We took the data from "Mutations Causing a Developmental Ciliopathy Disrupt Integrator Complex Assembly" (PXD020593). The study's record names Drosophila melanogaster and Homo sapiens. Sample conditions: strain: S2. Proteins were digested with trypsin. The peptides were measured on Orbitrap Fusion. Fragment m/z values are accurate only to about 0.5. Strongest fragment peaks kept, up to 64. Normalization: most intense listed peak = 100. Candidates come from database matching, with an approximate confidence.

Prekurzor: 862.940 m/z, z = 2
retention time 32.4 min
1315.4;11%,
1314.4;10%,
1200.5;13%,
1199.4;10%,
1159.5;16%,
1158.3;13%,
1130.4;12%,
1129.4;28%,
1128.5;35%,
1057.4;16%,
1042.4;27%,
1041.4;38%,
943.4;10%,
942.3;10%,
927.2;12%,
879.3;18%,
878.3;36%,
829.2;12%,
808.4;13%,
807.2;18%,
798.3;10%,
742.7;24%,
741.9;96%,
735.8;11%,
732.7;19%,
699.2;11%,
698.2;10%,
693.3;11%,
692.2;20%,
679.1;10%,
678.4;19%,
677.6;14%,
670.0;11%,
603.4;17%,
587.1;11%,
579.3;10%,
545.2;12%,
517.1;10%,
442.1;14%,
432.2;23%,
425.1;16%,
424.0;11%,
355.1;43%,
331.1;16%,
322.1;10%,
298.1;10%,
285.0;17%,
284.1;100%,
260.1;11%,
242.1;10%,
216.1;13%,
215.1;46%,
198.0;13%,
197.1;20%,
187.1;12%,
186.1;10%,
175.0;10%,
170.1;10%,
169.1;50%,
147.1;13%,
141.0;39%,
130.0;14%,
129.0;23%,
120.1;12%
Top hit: ELPADASYADFLTAIK, secure, 99%
Mods: none | Elemental formula: C79H121N17O26 | Calculated monoisotopic mass: 1723.8669 Da | Matched intensity: 44% | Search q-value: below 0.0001 | Neutral mass: 1723.865 Da
Labelled peaks: 120.1: Imm-F | 129.0: y1-H2O | 147.1: y1 | 215.1: a2 | 242.1: y2-H2O | 260.1: y2 | 322.1: b3-H2O | 331.1: y3 | 432.2: y4 | 545.2: y5 | 692.2: y6 | 693.3: y6 isotope | 741.9: y14^2 | 798.3: y15^2 | 807.2: y7 | 829.2: b8-H2O | 878.3: y8 | 879.3: y8 isotope | 1041.4: y9 | 1042.4: y9 isotope | 1128.5: y10 | 1129.4: y10 isotope | 1199.4: y11 | 1314.4: y12